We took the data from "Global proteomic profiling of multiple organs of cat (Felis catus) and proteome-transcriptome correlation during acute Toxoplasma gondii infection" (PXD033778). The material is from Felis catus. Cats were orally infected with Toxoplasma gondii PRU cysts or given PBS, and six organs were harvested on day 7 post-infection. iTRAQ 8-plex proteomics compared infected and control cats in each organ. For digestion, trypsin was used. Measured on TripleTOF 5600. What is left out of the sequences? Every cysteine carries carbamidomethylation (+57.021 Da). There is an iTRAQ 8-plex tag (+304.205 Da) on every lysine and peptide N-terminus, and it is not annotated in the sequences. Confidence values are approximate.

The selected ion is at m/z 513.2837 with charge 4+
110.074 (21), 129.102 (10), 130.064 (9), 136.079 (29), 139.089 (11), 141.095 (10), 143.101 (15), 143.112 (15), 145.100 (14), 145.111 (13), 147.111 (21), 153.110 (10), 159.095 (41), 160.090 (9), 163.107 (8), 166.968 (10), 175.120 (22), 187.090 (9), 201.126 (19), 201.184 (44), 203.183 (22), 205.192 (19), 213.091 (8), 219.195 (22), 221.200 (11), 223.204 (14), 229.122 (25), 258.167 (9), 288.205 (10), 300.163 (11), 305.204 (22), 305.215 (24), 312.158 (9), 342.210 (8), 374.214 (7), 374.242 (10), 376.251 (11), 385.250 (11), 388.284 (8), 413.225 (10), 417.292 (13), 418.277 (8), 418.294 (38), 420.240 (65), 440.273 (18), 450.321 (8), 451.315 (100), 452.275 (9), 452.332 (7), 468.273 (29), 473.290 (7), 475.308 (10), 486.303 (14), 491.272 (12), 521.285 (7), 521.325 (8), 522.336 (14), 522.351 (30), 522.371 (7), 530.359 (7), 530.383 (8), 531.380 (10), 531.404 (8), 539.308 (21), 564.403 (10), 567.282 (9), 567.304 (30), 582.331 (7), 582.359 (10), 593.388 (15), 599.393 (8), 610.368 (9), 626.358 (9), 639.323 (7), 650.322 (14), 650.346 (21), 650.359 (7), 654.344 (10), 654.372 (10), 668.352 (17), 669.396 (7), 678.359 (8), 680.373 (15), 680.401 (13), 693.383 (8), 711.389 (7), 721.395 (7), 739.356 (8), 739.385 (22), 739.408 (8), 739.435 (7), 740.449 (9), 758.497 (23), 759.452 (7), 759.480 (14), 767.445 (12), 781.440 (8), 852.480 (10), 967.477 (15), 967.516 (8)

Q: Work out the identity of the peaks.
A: 451.315 y1 +K, 522.351 y2 +A, 593.388 y3 +A, 740.449 y4 +F, 420.240 b1 +D, 567.304 b2 +F, 668.352 b3 +T, 739.385 b4 +A, 852.480 b5 +I, 650.346 b3-H2O, 539.308 a2, 711.389 a4

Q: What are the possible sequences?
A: DFTAIDLTEFAAK
How sure: confident

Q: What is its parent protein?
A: Acetyl-CoA acyltransferase 2 (ACAA2, A0ABI7Y556), residues 26 to 38.